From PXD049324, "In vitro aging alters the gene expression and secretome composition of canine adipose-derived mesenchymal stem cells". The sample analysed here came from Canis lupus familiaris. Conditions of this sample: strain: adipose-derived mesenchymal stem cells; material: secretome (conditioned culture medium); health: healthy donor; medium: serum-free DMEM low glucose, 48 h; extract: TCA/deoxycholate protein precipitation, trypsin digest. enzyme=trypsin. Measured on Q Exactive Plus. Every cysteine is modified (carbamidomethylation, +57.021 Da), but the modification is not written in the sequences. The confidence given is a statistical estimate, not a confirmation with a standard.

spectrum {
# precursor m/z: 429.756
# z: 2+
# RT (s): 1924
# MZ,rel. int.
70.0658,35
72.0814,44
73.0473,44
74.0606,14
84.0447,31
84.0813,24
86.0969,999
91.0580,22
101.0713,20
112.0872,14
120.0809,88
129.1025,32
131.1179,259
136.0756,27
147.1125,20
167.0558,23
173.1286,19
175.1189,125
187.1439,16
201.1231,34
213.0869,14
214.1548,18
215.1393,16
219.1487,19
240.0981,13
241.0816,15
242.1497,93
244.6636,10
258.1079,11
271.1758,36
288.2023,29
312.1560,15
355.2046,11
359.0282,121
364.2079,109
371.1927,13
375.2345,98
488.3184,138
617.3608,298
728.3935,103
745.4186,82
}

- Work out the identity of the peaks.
  y(1) +R = 175.1189, y(2) +L = 288.2023, y(3) +S = 375.2345, y(4) +L = 488.3184, y(4)++ = 244.6636, y(5) +E = 617.3608, y(6) +Q = 745.4186, b(2) +LQ = 242.1497, b(3) +E = 371.1927, y(2)-NH3 = 271.1758, y(6)-NH3 = 728.3935, y(6)-H2O++ = 364.2079, a(2) = 214.1548, internal LS-CO = 173.1286, internal LS = 201.1231, internal QE-H2O = 240.0981, internal QE = 258.1079, imm E-H2O = 84.0447, imm L/I = 86.0969, imm Q = 101.0713, imm R-NH3 = 112.0872

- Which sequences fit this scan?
  1. LQELSLR - 98%

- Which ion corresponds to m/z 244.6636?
  The signal at m/z 244.6636 corresponds to y(4)++, namely the last 4 residues (LSLR), charge 2+.

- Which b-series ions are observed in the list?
  b2 and b3.

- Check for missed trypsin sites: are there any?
  No missed cleavages.

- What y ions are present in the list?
  y1, y2, y3, y4, y5 and y6.